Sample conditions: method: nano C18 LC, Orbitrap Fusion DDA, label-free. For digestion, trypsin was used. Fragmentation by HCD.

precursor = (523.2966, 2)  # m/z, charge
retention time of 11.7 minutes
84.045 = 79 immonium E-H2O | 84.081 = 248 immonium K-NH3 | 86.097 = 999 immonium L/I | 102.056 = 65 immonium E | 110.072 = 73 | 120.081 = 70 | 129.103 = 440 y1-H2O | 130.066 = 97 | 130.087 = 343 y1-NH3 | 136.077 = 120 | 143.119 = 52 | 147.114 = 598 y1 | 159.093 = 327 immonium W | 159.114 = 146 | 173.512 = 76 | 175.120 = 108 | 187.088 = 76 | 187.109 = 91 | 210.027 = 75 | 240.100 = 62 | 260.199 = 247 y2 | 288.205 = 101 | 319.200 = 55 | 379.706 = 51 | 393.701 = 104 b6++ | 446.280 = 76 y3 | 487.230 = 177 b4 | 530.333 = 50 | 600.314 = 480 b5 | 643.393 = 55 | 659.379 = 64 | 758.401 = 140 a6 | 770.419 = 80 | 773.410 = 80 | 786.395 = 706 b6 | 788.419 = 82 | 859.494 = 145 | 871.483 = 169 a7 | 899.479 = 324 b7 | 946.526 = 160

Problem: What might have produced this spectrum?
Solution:
1) SRNEIWIK | 98%

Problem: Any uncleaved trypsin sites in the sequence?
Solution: Missed cleavages: 1; C-terminal to R2.

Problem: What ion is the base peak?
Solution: Ion: immonium L/I. m/z: 86.097. Corresponds to the immonium ion of leucine or isoleucine.

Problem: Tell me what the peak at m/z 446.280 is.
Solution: That's y3 at m/z 446.280, in other words the last 3 residues (WIK), charge 1+.

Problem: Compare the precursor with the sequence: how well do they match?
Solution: The error is +6.7 ppm, given a calculated m/z of 523.2931.